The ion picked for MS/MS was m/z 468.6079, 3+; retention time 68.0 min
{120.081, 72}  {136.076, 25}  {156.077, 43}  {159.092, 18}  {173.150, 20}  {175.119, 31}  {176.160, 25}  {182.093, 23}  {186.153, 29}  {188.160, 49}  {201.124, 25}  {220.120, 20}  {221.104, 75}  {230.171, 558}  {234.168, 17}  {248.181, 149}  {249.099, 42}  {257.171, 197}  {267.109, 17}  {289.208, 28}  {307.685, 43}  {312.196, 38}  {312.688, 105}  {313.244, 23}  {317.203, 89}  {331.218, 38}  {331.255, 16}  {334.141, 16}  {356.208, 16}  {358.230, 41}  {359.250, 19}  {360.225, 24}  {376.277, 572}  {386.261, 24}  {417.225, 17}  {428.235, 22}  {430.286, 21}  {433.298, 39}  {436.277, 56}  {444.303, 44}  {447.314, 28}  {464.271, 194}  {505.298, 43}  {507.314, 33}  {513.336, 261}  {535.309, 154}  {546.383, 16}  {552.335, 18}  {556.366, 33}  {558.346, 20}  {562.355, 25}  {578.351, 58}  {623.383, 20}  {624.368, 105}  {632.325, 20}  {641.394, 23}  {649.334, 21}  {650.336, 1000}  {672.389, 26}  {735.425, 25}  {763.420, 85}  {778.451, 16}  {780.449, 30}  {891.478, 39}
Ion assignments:
ion	m/z
y(1)+	376.277
y(2)+	513.336
y(2)++	257.171
y(3)+	641.394
b(1)+	317.203
b(2)+	464.271
b(3)+	535.309
b(4)+	650.336
b(5)+	763.420
b(6)+	891.478
y(1)-NH3+	359.250
y(3)-H2O+	623.383
y(3)-NH3+	624.368
y(3)-NH3++	312.688
b(4)-H2O+	632.325
a(1)+	289.208
a(2)+	436.277
a(3)+	507.314
a(5)+	735.425
int(FAD)	334.141
F immonium	120.081
whole tag	230.171
Best hit: [TMT6plex]-SFADLQHK[TMT6plex]
Match probability: 99%
Molecular formula: C58[13C]8H104N14[15N]2O17; Cleavages seen: 7 of 7; Organism: Mus musculus; Observed mass: 1402.802 Da; Order not shown by the fragments: none

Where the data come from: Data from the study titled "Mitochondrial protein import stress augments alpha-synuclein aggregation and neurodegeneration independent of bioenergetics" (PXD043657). Species of origin: Mus musculus. Recorded for this sample: material: spinal cord, Triton X-100 insoluble fraction; extract: 0.5% Triton X-100 insoluble fraction. The peptides result from digestion with trypsin. Acquired on Orbitrap Fusion Lumos.